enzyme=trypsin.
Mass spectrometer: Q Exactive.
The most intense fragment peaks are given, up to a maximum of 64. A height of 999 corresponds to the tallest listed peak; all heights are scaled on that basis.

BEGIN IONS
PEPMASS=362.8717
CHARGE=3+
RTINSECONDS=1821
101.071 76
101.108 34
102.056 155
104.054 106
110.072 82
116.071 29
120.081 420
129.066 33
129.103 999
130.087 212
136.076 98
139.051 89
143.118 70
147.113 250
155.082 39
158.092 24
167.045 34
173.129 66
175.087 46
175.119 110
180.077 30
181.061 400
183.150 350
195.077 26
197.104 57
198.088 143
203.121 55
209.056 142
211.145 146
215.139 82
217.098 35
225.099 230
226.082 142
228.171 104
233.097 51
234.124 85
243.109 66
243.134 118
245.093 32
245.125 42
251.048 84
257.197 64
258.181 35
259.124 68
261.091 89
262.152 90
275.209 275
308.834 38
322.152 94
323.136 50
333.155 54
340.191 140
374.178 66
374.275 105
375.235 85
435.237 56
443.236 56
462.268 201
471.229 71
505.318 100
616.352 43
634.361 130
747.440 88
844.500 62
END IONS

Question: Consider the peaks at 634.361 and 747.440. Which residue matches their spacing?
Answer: The two peaks differ by 113.079; this matches leucine or isoleucine (L/I), residue mass 113.084.

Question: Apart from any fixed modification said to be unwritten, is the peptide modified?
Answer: The answer is no.

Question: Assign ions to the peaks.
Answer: 129.103 -> y1-H2O; 275.209 -> y2; 147.113 -> y1; 225.099 -> b2-H2O; 130.087 -> y1-NH3; 102.056 -> immonium E; 226.082 -> b2-NH3; 634.361 -> y5; 104.054 -> immonium M; 374.275 -> y3; 505.318 -> y4; 322.152 -> b3-H2O; 747.440 -> y6; 101.071 -> a1; 471.229 -> int PLEM; 243.109 -> b2; 374.178 -> int LEM; 257.197 -> y2-H2O; 844.500 -> y7; 435.237 -> b4-H2O; 323.136 -> b3-NH3; 616.352 -> y5-H2O; 258.181 -> y2-NH3; 101.108 -> immonium K

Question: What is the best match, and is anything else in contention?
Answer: QNPLEMVKK
Certainty: secure
Next best: none in contention

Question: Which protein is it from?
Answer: Methyl-accepting chemotaxis protein (HMPREF9195_00325, A0AA87NN47, Treponema medium), residues 253 to 261.

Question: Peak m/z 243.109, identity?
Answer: The ion observed at m/z 243.109 is b2. It represents the first 2 residues (QN), charge 1+.